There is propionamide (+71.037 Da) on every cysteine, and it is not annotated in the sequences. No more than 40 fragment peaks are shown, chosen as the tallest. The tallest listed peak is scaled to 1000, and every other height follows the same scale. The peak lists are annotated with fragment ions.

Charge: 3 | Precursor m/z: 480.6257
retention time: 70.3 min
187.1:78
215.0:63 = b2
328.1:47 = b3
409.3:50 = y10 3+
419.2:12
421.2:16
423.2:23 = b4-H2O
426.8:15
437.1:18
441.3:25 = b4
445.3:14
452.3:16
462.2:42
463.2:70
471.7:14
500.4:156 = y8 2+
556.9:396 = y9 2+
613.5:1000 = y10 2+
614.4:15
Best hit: DVILFPLLRPEK (prob. 90%)
Formula: C69H114N16O17
Calculated mass: 1438.8548 Da
Precursor error: +0.3 ppm
Intensity explained: 85%
Cleavages seen: 3 of 11
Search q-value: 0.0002
Neutral mass: 1438.855 Da
Residues whose order the peaks leave open: D1-V2, F5-K12

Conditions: Experimental condition: run type: fraction series; organism: Methanosaeta and Candidatus Velamenicoccus archaeovorus (enrichment culture); material: cells; medium: methanogenic medium with limonene as carbon source; extract: 10 000 S pellet (10kS cells); fraction: gel slice 02. The proteins had been digested by trypsin. The measurements used LTQ Orbitrap Velos as the mass spectrometer and CID for fragmentation. Fragment m/z values are accurate only to about 0.5.